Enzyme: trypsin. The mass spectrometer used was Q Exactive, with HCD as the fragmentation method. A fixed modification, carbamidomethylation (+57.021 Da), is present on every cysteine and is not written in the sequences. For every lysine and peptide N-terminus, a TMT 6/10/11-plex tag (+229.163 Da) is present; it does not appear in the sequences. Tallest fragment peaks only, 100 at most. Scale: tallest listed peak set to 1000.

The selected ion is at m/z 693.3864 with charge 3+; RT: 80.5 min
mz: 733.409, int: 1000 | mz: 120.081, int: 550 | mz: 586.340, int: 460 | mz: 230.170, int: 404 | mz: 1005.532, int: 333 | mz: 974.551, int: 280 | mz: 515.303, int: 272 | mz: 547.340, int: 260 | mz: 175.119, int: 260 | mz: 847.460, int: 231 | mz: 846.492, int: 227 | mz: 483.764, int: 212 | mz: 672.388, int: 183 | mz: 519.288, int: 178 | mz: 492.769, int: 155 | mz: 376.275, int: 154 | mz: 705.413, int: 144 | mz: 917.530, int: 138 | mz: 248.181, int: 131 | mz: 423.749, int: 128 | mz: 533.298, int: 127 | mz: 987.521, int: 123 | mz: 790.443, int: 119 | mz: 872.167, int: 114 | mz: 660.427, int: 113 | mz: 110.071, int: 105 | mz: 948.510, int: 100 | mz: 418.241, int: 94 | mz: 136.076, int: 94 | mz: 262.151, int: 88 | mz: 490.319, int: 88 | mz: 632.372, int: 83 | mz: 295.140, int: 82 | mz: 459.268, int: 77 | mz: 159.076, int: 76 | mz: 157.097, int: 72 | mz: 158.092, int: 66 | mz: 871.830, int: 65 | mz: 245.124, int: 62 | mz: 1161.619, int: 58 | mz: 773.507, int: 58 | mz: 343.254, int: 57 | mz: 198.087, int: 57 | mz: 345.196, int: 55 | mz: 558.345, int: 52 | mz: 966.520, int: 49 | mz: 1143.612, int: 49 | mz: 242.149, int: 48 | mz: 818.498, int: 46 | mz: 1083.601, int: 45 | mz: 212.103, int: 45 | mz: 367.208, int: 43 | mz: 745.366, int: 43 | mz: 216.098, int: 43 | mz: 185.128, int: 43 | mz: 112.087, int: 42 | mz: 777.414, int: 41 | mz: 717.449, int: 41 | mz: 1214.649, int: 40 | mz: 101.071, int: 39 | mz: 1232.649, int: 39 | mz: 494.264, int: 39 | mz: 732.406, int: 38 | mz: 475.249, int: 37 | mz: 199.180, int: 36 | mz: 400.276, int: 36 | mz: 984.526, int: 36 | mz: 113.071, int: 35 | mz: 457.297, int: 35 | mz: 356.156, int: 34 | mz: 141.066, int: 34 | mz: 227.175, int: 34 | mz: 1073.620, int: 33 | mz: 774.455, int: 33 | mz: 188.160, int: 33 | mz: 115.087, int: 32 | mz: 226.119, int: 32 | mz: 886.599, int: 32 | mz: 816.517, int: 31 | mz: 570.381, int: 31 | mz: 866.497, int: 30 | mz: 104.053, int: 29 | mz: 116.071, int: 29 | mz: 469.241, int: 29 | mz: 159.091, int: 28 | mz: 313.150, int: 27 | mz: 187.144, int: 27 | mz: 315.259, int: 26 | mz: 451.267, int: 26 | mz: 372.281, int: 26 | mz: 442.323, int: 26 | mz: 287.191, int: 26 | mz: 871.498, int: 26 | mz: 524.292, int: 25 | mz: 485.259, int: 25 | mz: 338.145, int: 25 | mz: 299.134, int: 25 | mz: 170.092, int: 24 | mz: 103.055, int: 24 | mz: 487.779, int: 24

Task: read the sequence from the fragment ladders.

Converting the precursor at m/z 693.3864 (3+) to neutral mass gives 2077.137 Da.

y series read C-terminus first; origin at water plus a proton (19.018):
y1 175.119: +156.101 = R
y2 262.151: +87.032 = S
y? 418.241: +156.090 = perhaps R, or G + V (order unknown)
y? 519.288: +101.047 = T
y? 632.372: +113.084 = L/I
y? 790.443: +158.071 = perhaps A + S, or G + T (order unknown)
y? 847.460: +57.017 = G
y? 948.510: +101.050 = T
y? 1005.532: +57.022 = G
y? 1161.619: +156.087 = perhaps R, or G + V (order unknown)
y? 1232.649: +71.030 = A
From the last y ion to the intact peptide (MH+): 845.50 = residues left unassigned

For the b series, read from the N-terminus and start from a proton (1.007):
b1 287.191: +286.184 = G with the terminal +229.16
b2 400.276: +113.085 = L/I
b3 515.303: +115.027 = D
b4 586.340: +71.037 = A
b5 733.409: +147.069 = F
b6 846.492: +113.083 = L/I
b7 917.530: +71.038 = A
b8 974.551: +57.021 = G
b9 1073.620: +99.069 = V

So far the sequence reads GLDAFLAGVGTG(158.071 Da)LT(156.090 Da)SR, with masses in place of the unread parts. L = Leu or Ile.

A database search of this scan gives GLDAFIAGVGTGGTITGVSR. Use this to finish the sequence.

GT accounts for the 158.071 gap (calc. 158.069).
GV accounts for the 156.090 gap (calc. 156.090).
Total: 2077.137 Da calculated, 2077.137 Da from the precursor.

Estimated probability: 85%
Competing matches: GLDAFIAGVGTGTGITGVSR (15%)
Annotation, taking the likeliest candidate: [(112.087, "imm(R-NH3)"), (120.081, "imm(F)"), (141.066, "int. GT-H2O"), (157.097, "int. GV"), (158.092, "y1-NH3"), (159.076, "int. GT"), (175.119, "y1"), (185.128, "int. IA"), (198.087, "int. GTG-H2O"), (216.098, "int. GTG"), (230.170, "tag ion"), (242.149, "int. IAG"), (245.124, "y2-NH3"), (262.151, "y2"), (287.191, "b1"), (372.281, "a2"), (400.276, "b2"), (418.241, "y4"), (494.264, "y11-H2O^2"), (515.303, "b3"), (519.288, "y5"), (558.345, "a4"), (586.340, "b4"), (632.372, "y6"), (705.413, "a5"), (733.409, "b5"), (790.443, "y8"), (818.498, "a6"), (846.492, "b6"), (847.460, "y9"), (917.530, "b7"), (948.510, "y10"), (974.551, "b8"), (987.521, "y11-H2O"), (1005.532, "y11"), (1073.620, "b9"), (1143.612, "y13-H2O"), (1161.619, "y13"), (1214.649, "y14-H2O"), (1232.649, "y14")]